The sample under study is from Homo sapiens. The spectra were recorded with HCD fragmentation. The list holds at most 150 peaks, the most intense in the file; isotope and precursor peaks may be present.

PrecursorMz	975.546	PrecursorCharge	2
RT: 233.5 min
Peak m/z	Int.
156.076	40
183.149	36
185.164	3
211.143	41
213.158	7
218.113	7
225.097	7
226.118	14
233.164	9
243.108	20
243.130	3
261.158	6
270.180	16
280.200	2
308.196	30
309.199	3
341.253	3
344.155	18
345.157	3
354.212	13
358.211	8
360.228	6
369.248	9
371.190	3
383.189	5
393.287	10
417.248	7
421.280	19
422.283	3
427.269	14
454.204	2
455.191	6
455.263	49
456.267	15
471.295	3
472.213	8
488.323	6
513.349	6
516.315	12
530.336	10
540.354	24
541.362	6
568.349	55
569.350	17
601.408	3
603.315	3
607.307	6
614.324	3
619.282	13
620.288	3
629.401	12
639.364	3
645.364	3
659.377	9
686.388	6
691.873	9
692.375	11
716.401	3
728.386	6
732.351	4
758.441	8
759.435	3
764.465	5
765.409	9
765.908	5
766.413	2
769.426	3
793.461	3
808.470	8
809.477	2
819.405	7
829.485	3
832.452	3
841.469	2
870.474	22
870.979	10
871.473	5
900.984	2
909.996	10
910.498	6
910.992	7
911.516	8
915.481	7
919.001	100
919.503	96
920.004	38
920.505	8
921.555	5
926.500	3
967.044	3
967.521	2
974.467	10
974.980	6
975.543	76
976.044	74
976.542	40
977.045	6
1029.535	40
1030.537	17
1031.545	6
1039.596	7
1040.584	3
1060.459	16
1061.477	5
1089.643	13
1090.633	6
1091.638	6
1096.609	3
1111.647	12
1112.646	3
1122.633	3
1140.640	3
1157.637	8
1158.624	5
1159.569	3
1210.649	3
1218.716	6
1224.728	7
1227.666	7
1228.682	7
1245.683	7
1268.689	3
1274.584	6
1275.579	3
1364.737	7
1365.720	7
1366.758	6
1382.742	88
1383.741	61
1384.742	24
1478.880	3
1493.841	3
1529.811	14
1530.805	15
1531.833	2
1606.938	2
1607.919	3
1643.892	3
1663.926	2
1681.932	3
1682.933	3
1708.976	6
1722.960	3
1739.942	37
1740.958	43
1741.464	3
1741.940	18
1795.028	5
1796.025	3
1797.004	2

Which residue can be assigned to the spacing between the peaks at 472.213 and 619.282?
The peaks are 147.069 apart, matching phenylalanine (F) with residue mass 147.068.

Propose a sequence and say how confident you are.
  IPPLFPQKPLSLFQTSH [0.99]

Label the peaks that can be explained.
919.001 = y16(2+), 919.503 = y16(2+) 13C, 1382.742 = y12, 975.543 = precursor(2+), 976.044 = precursor(2+) 13C, 1383.741 = y12 13C, 568.349 = b5, 455.263 = PPLF internal, 1740.958 = y15 13C, 211.143 = b2, 156.076 = y1, 976.542 = precursor(2+) 13C2, 1029.535 = y9, 920.004 = y16(2+) 13C2, 1739.942 = y15, 183.149 = a2, 308.196 = b3, 1384.742 = y12 13C2, 540.354 = a5, 870.474 = y15(2+), 243.108 = y2, 421.280 = b4, 344.155 = y3, 569.350 = b5 13C, 1030.537 = y9 13C, 1530.805 = y13 13C, 456.267 = PPLF internal 13C, 1529.811 = y13, 226.118 = PQ internal, 619.282 = y5, 354.212 = PQK internal, 692.375 = y12(2+) 13C, 393.287 = a4, 870.979 = y15(2+) 13C, 909.996 = y16-18(2+), 765.409 = y13(2+), 691.873 = y12(2+), 233.164 = LF-28 internal, 920.505 = y16(2+) 13C3, 1157.637 = y10, 358.211 = PLF internal, 472.213 = y4, 1365.720 = y12-17, 910.992 = y16-18(2+) 13C2, 225.097 = y2-18, 1364.737 = y12-18, 819.405 = y7, 910.498 = y16-18(2+) 13C, 455.191 = y4-17, 261.158 = LF internal, 977.045 = precursor(2+) 13C3, 1031.545 = y9 13C2, 541.362 = a5 13C, 1218.716 = b11, 686.388 = PLSLFQ internal, 871.473 = y15(2+) 13C2, 1795.028 = b16, 921.555 = b8, 765.908 = y13(2+) 13C, 793.461 = b7, 1478.880 = b13, 620.288 = y5 13C, 422.283 = b4 13C, 309.199 = b3 13C, 345.157 = y3 13C, 1796.025 = b16 13C, 454.204 = y4-18, 1606.938 = b14, 280.200 = a3, 766.413 = y13(2+) 13C2

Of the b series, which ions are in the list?
b2, b3, b4, b5, b7, b8, b11, b13, b14 and b16.